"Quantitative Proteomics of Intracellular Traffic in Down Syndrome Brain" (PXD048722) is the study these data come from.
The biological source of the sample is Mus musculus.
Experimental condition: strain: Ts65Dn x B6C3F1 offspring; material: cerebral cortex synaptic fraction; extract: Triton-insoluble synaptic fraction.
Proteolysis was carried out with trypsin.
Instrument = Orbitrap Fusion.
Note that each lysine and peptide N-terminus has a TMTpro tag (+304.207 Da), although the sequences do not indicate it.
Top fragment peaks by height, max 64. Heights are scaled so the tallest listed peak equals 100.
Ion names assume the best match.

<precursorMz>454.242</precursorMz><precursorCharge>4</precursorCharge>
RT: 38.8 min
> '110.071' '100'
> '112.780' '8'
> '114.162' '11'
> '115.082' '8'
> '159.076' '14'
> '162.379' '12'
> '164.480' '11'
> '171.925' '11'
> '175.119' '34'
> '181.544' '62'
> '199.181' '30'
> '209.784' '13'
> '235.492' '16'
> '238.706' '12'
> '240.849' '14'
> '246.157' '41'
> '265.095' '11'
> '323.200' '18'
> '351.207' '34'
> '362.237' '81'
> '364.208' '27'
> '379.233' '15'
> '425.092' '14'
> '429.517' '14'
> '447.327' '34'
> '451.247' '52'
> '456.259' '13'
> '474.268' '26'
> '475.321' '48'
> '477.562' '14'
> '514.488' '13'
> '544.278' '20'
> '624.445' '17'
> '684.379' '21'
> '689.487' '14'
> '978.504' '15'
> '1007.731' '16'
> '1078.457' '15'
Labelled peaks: imm H at 110.071 | y_1 at 175.119 | y_2 at 246.157 | y_6++ at 351.207 | b_1 at 362.237 | b_4++ at 364.208 | a_2 at 447.327 | y_8++ at 451.247 | y_4-H2O at 456.259 | y_4 at 474.268 | b_2 at 475.321 | y_10++ at 544.278 | y_6-NH3 at 684.379
Top candidate: GIHDADAEARVEAR - 0.99
Elemental formula: C69[13C]7H125N23[15N]2O26 | Monoisotopic mass: 1812.9403 Da | Matched intensity: 57% | Observed mass: 1812.939 Da